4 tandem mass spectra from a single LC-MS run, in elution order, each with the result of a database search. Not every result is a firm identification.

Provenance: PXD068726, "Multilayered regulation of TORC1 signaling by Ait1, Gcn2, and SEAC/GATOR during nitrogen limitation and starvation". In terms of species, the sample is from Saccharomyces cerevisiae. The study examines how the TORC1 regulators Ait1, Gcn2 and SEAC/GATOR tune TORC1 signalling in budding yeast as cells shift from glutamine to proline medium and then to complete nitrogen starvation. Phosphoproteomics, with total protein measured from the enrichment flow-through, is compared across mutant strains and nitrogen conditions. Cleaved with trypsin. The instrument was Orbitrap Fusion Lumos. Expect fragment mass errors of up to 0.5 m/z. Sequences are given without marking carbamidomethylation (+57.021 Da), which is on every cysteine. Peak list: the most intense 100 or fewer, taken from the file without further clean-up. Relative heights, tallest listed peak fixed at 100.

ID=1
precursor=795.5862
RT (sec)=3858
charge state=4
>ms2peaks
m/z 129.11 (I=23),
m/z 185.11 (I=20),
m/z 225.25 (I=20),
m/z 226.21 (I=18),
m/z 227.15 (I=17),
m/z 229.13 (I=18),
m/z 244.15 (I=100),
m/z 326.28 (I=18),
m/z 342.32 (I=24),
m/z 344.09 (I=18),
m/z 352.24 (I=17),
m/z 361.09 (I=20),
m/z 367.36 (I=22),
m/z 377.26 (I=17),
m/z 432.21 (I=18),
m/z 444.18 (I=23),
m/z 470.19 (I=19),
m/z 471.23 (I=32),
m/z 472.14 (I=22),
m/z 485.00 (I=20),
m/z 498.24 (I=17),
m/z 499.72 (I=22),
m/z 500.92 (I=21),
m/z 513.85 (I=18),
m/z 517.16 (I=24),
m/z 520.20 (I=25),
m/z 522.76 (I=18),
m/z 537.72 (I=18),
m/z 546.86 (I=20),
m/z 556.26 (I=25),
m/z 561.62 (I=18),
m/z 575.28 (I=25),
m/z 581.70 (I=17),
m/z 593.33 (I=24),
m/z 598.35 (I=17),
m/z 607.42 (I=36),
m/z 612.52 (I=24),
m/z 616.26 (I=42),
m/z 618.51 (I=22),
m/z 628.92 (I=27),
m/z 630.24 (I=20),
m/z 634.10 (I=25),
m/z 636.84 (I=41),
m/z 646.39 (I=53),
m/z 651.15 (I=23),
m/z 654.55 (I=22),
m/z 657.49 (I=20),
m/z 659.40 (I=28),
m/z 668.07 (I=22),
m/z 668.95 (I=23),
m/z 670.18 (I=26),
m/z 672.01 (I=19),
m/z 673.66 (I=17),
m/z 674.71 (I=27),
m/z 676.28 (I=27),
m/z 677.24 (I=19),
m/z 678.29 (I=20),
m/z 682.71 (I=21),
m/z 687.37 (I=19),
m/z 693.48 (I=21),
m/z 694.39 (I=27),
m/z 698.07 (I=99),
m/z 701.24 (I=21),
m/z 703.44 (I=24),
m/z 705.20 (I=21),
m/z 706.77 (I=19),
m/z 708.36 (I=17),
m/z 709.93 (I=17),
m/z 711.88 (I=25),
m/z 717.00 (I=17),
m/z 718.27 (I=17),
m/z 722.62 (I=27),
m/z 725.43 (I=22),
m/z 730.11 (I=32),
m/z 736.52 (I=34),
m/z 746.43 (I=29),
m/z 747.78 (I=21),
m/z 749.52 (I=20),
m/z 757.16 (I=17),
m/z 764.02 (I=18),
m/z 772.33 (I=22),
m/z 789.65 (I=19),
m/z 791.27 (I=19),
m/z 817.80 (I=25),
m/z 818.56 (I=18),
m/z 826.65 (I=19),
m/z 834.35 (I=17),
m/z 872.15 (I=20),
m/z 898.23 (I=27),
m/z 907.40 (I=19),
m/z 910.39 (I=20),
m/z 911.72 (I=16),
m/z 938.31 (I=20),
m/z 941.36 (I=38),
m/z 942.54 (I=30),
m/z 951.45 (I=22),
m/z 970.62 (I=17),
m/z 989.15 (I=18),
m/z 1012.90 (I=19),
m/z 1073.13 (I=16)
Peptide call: unknown

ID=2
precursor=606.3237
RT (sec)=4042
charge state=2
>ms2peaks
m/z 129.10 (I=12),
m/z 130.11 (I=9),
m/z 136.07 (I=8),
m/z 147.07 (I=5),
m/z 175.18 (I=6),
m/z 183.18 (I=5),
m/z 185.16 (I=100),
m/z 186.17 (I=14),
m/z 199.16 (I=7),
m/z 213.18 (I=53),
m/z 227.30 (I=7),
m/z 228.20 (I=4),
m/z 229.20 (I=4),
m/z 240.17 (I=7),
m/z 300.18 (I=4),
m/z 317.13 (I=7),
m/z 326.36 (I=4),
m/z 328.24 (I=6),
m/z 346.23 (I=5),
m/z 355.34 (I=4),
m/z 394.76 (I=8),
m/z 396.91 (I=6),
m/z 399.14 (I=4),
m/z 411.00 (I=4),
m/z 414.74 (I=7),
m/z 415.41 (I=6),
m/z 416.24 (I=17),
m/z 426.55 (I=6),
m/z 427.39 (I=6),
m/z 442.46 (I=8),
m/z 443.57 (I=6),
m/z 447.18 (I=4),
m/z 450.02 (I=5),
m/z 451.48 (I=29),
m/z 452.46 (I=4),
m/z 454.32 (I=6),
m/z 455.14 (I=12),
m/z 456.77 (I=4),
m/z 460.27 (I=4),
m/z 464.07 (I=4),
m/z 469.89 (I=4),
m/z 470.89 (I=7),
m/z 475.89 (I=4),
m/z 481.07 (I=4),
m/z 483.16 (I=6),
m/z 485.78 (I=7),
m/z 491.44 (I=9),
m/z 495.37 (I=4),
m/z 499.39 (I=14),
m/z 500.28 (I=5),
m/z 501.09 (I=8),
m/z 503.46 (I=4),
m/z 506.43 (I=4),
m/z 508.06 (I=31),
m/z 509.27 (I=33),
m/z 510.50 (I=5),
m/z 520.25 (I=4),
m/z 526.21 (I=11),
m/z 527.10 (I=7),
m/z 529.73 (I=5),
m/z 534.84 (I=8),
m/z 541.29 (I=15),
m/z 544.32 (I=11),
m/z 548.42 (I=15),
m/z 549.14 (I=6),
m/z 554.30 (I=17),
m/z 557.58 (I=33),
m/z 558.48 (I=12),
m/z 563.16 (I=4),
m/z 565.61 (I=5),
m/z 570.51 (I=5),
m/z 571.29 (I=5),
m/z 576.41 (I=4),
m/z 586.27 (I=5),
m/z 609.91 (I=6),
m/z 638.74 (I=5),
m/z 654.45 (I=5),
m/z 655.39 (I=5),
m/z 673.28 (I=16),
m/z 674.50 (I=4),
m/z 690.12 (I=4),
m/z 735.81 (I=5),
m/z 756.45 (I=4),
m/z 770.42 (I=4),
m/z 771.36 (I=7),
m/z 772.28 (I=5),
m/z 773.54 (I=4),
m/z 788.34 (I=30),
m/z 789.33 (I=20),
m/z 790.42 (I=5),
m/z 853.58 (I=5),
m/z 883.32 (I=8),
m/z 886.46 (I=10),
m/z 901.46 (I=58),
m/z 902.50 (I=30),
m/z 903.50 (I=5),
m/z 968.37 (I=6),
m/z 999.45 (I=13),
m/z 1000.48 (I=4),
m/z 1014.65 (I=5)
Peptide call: VIIDEKVST(+79.97)K 0.90
Assigned peaks: 185.16 -> a2, 901.46 -> y8-H3PO4, 213.18 -> b2, 557.58 -> p-H3PO4++, 508.06 -> y9-H3PO4++, 788.34 -> y7-H3PO4, 902.50 -> y8-H3PO4 isotope, 451.48 -> y8-H3PO4++, 416.24 -> y4-H3PO4, 673.28 -> y6-H3PO4, 999.45 -> y8, 129.10 -> y1-H2O, 544.32 -> y5-H3PO4, 886.46 -> y7, 491.44 -> y8-H2O++, 771.36 -> y6, 317.13 -> y3-H3PO4, 328.24 -> y2, 147.07 -> y1, 1014.65 -> y9-H3PO4, 326.36 -> b3, 1000.48 -> y8 isotope

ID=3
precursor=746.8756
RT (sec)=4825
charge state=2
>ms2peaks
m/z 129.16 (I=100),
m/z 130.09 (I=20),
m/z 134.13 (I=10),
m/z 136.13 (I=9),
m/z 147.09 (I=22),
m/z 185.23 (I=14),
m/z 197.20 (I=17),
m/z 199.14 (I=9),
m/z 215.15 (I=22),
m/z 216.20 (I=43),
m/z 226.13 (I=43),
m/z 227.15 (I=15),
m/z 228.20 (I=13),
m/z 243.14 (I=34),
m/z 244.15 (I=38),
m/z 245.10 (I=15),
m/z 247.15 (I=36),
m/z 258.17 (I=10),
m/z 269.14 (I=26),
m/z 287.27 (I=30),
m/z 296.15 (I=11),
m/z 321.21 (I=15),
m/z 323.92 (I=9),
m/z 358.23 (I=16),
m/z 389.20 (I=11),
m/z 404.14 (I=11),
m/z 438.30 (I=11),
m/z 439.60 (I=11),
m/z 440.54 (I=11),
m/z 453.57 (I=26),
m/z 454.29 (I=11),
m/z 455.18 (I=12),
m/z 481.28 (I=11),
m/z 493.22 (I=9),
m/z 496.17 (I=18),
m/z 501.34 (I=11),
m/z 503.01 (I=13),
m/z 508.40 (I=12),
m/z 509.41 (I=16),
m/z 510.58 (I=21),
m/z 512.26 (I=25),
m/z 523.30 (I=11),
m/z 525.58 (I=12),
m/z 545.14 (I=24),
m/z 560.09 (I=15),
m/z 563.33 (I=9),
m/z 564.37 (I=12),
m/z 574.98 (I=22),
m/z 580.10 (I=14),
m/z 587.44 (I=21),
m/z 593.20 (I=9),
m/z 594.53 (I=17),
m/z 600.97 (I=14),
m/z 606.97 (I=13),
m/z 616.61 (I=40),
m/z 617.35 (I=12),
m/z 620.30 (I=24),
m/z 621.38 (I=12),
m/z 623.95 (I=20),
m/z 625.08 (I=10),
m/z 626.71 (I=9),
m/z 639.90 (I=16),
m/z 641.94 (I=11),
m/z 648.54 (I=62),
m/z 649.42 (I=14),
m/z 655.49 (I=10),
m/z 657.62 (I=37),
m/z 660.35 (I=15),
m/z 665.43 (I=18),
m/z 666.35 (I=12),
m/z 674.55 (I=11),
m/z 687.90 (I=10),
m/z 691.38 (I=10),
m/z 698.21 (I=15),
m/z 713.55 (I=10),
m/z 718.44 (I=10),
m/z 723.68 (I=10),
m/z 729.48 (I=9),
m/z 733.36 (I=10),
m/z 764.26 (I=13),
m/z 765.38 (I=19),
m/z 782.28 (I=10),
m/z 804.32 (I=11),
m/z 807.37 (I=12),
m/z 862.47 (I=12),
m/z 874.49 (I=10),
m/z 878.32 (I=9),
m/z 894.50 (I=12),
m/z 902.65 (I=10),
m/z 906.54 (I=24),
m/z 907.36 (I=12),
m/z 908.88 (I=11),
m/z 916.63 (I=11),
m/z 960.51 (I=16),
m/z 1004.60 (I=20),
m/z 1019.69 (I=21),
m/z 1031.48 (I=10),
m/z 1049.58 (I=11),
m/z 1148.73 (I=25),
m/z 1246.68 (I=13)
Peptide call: SKAPKS(+79.97)PEVIEID 0.95
Assigned peaks: 216.20 -> b2, 247.15 -> y2, 287.27 -> b3, 269.14 -> b3-H2O, 512.26 -> b5, 1148.73 -> b11-H3PO4, 906.54 -> b9-H3PO4, 1019.69 -> b10-H3PO4, 1004.60 -> b9, 358.23 -> y3-H2O, 698.21 -> p-H3PO4++, 1246.68 -> b11, 807.37 -> b8-H3PO4, 907.36 -> b9-H3PO4 isotope, 134.13 -> y1, 199.14 -> b2-NH3

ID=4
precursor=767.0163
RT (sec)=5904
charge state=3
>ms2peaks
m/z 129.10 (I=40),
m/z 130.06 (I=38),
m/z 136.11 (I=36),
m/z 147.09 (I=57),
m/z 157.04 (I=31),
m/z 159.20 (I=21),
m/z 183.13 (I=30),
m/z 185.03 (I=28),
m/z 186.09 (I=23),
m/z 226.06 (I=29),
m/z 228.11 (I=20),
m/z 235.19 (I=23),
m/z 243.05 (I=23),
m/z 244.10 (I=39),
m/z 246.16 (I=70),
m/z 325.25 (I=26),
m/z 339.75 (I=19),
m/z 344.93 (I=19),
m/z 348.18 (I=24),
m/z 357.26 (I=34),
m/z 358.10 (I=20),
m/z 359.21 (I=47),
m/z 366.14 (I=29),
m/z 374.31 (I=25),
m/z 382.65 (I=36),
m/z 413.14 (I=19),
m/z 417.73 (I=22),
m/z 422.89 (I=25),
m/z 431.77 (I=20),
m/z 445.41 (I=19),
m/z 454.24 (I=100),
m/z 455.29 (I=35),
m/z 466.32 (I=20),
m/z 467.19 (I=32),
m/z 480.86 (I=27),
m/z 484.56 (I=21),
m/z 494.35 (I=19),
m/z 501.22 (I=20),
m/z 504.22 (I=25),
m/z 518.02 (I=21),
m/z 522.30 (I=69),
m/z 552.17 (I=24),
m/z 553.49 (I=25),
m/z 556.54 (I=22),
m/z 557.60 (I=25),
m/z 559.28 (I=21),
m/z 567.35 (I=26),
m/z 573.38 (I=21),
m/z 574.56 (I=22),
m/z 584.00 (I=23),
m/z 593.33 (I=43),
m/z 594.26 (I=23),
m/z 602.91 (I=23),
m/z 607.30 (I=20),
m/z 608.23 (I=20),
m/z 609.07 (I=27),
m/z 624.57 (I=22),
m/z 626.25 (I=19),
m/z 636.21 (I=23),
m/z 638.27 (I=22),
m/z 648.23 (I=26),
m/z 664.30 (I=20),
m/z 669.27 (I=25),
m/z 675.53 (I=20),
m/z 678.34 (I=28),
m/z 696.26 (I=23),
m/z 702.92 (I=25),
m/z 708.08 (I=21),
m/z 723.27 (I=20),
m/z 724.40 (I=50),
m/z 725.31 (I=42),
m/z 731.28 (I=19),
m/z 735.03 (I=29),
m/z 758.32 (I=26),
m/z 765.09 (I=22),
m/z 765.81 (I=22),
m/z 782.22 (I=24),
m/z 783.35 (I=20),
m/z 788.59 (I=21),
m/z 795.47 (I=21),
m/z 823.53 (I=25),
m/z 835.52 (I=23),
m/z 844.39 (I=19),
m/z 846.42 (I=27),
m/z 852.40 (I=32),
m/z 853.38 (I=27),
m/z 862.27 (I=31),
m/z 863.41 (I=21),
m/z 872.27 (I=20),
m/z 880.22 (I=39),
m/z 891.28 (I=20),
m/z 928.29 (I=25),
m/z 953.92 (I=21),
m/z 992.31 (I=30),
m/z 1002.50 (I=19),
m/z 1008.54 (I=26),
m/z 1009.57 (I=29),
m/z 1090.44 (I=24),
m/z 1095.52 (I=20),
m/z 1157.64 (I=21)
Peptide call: S(+79.97)NTGEHSSPLNENQMAYIVK 0.35; else SNTGEHSS(+79.97)PLNENQMAYIVK 0.25; else SNT(+79.97)GEHSSPLNENQMAYIVK 0.20; else SNTGEHS(+79.97)SPLNENQMAYIVK 0.15
Assigned peaks, taking the likeliest candidate: 246.16 -> y2, 522.30 -> y4, 147.09 -> y1, 724.40 -> y6, 359.21 -> y3, 593.33 -> y5, 129.10 -> y1-H2O, 880.22 -> b8, 136.11 -> imm(Y), 852.40 -> y7, 862.27 -> b8-H2O, 1009.57 -> y18++, 1090.44 -> b10, 348.18 -> b7-H3PO4++, 602.91 -> b11++, 863.41 -> b8-H2O isotope, 228.11 -> y2-H2O, 1095.52 -> y9